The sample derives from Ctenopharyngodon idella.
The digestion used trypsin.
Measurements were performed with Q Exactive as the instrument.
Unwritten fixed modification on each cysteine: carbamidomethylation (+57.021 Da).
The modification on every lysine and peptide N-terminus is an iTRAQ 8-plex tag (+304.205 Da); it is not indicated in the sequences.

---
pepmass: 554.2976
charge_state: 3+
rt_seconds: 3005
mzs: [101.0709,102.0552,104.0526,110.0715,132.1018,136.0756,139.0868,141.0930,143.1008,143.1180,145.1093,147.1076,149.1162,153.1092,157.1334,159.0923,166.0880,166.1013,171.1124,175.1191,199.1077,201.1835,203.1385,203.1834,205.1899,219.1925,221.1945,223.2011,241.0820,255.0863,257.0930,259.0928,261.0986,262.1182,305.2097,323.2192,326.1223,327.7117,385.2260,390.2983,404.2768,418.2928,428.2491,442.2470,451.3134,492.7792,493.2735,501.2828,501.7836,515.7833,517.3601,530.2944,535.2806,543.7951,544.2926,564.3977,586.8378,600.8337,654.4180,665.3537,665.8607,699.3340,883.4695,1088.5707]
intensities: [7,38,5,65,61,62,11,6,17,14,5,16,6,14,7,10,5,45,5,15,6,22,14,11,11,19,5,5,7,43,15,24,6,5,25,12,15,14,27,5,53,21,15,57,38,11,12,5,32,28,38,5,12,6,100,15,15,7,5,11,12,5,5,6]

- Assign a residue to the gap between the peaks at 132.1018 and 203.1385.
  The observed gap, 71.0367, agrees with the residue mass of alanine (A), 71.0371.

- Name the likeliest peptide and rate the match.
  #1 VIHDNFGIEEAL (confidence 0.99)

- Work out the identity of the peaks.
  b7++ at 544.2926, imm H at 110.0715, y1+ at 132.1018, b5++ at 442.2470, b1+ at 404.2768, imm E at 102.0552, b2+ at 517.3601, b6++ at 515.7833, b4++ at 385.2260, whole tag at 305.2097, internal-EE at 259.0928, y2+ at 203.1385, internal-GI-CO at 143.1180, b3++ at 327.7117, b7-H2O++ at 535.2806, b9++ M+1 at 665.8607, b9++ at 665.3537, internal-EE-H2O at 241.0820, b8++ at 600.8337, internal-GI at 171.1124, internal-NF at 262.1182, b3+ at 654.4180

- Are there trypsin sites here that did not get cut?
  Missed cleavages: none.